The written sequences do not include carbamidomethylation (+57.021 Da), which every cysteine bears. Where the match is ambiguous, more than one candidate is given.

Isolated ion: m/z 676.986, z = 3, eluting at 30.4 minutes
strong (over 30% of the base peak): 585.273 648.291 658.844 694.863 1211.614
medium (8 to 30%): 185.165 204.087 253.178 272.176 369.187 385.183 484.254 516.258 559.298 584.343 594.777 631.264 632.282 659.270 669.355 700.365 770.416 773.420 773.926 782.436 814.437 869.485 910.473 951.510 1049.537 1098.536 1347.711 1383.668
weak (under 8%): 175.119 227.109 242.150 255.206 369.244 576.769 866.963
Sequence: LWCSVTSSFDEKQQWK
Est. probability: 0.60
Observed mass: 2027.936 Da
Fragment ions:
a2: 272.176
y5-17: 700.365
y11: 1383.668

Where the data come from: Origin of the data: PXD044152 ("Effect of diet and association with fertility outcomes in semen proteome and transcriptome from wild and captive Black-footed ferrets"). Taxonomy: Mustela nigripes. Semen from wild and captive black-footed ferrets kept on different diets (wild prairie dog diet, control horsemeat diet, vitamin E supplemented diet, carcass diet) was profiled by proteomics and transcriptomics to explore links between diet, captivity and fertility. For proteomics, semen from animals of the same diet group was pooled because protein amounts were small. Sample details: material: semen (pooled by diet group); method: C18 nanoLC 60 min, Orbitrap Exploris 480, data-dependent acquisition. The digesting enzyme was trypsin.